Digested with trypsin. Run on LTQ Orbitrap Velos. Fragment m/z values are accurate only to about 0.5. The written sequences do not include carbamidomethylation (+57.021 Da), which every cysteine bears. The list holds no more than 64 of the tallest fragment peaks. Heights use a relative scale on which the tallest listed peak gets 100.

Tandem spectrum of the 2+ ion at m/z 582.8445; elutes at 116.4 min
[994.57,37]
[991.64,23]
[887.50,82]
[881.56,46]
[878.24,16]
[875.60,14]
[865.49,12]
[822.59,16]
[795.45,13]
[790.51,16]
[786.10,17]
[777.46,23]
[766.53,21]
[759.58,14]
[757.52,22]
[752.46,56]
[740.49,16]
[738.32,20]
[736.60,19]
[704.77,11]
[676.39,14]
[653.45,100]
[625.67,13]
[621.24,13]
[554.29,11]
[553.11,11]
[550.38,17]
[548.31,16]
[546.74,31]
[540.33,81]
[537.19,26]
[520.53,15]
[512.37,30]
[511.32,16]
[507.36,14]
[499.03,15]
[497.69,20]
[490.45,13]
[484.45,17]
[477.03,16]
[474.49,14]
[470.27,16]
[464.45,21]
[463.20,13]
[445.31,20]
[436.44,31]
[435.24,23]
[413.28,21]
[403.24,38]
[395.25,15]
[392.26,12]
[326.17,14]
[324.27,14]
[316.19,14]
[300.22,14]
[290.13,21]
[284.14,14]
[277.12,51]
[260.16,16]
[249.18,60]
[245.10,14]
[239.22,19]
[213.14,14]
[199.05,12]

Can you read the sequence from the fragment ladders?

The neutral mass calculated from the precursor m/z 582.8445 and charge 2+ is 1163.674 Da.

For the y series, read from the C-terminus and start from water plus a proton (19.018):
y2 290.13: +271.11 = a gap that may be D + R (this step gives no order)
y3 403.24: +113.11 = L/I
y4 540.33: +137.09 = H
y5 653.45: +113.12 = L/I
y6 752.46: +99.01 = V
y7 881.56: +129.10 = E
y8 994.57: +113.01 = L/I
Delta mass, final y ion to intact peptide (MH+): 170.11 = a gap that may be A + V, or G + L/I (this step gives no order)

b ladder from the N-terminus, baseline proton = 1.007:
b ion 284.14: +283.13 = a gap that may be P + W (this step gives no order)
b ion 413.28: +129.14 = E
b ion 512.37: +99.09 = V
b ion 875.60: +363.23 = a gap, left open
Whole peptide (MH+, less water) minus the last b ion: 271.07 = a gap that may be D + R (this step gives no order)

So far the sequence reads [gap 170.11]LEVLHL[gap 271.11], with masses in place of the unread parts. L is written for L/I.

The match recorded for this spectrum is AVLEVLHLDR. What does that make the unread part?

- AV: calculated 170.106, observed 170.11
- DR: calculated 271.128, observed 271.11
Its calculated mass is 1163.666 Da, and the precursor gives 1163.674.

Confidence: 99%
Matched peaks:
y(5)	653.45
y(4)	540.33
y(6)	752.46
y(7)	881.56
y(3)	403.24
y(8)	994.57
b(5)	512.37
b(4)	413.28
y(2)	290.13
b(4)-H2O	395.25
b(3)	284.14
b(8)	875.60